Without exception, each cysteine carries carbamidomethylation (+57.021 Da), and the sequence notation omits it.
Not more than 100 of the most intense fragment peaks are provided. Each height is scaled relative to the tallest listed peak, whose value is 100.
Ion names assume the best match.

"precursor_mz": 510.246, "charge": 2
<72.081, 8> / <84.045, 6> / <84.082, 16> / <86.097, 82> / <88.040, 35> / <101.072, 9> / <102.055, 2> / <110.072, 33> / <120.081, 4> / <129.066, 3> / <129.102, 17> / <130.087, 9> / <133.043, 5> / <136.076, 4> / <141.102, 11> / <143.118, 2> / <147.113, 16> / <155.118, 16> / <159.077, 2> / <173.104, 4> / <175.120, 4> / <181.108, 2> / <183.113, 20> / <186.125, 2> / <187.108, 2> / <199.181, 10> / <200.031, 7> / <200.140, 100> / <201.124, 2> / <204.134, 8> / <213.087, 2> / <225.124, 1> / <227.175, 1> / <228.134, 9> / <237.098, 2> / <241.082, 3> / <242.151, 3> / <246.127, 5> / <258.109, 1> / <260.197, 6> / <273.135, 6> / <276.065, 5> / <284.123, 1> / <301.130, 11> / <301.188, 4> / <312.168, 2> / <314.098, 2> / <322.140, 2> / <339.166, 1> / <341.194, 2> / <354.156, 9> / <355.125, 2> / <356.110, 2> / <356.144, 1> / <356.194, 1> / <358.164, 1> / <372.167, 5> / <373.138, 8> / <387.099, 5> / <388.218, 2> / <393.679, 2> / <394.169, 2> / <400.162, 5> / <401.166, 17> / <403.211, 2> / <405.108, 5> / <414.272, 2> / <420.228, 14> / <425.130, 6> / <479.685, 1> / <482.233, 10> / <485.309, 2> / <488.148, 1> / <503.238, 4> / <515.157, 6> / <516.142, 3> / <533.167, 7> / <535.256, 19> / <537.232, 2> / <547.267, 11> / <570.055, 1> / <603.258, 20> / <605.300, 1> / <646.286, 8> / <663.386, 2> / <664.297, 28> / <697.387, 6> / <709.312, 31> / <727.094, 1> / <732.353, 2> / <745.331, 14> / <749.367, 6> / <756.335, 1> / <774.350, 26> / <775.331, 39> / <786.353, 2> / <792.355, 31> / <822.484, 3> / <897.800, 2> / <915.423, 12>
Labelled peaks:
200.140 a2
86.097 imm. L/I
775.331 y6-NH3
88.040 imm. D
792.355 y6
664.297 y5
774.350 y6-H2O
535.256 y4
129.102 y1-H2O
147.113 y1
84.082 imm. K-NH3
420.228 y3
101.072 imm. Q
228.134 b2
130.087 y1-NH3
373.138 int. QED
646.286 y5-H2O
533.167 int. QEDC
260.197 y2
84.045 imm. E-H2O
387.099 int. EDC-H2O
405.108 int. EDC
276.065 int. DC
133.043 imm. C(cam)
242.151 int. IQ
355.125 int. QED-H2O
102.055 imm. E
258.109 int. QE
339.166 b3-NH3
356.194 b3
Sequence: NIQEDCIK
Probability: 99%
Monoisotopic mass: 1018.4753 Da; Share of listed intensity explained: 57%; Bond coverage: 6 of 7; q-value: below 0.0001; Precursor neutral mass: 1018.477 Da

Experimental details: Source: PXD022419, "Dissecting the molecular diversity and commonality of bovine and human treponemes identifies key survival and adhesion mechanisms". The sample: organism: Treponema phagedenis; material: cell pellet. The enzyme used for digestion was trypsin. The mass spectrometer used for acquisition was Q Exactive.